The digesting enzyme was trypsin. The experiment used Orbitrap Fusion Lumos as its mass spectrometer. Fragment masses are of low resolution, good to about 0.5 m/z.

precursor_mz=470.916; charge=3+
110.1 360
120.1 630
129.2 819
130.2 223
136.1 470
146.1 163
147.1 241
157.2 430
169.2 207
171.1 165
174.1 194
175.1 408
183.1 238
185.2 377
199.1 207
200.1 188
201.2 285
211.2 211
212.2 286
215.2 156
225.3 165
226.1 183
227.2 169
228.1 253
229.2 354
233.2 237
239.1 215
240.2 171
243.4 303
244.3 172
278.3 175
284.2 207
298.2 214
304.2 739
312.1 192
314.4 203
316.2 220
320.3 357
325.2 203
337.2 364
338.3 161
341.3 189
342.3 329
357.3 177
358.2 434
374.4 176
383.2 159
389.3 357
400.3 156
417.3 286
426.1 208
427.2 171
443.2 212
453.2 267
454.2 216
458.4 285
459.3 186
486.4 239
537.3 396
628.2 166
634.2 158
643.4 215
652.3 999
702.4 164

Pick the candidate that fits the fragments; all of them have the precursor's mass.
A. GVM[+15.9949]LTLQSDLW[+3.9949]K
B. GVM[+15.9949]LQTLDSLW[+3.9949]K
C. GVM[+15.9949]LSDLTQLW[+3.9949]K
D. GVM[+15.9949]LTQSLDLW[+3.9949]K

Option: B; peptide: GVM[+15.9949]LQTLDSLW[+3.9949]K.

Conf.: 90%
Ion assignments:
- a2 or y1-H2O, 129.2
- y1, 147.1
- b2, 157.2
- b3, 304.2
- y2, 337.2
- y6^2, 383.2
- b4, 417.3
- y4, 537.3
- y5, 652.3